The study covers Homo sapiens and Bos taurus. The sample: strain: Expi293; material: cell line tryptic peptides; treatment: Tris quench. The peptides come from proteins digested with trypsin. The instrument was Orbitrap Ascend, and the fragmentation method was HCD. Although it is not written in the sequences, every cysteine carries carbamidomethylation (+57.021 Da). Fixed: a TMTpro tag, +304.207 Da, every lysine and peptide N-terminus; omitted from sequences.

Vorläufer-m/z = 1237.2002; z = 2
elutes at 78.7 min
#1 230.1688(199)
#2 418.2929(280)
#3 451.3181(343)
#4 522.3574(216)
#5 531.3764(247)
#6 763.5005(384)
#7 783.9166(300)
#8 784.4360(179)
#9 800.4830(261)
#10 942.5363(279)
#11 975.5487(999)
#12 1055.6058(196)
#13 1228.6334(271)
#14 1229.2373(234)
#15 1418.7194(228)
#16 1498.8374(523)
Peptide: LLGPDAAINLTDPDGALAK
Probability correct: 0.90
PTMs: only the fixed ones | Elemental formula: C98[13C]14H187N23[15N]4O34 | Monoisotopic mass: 2472.4085 Da | Precursor error: -9.1 ppm | Matched intensity: 44% | Precursor neutral mass: 2472.386 Da | Stretches of unproven order: G3-D5, A6-D12, P13-D14, G15-L17
Peak labels: y1 (451.3181), y2 (522.3574), y5 (763.5005), b1 (418.2929), b2 (531.3764), b5 (800.4830), b12 (1498.8374)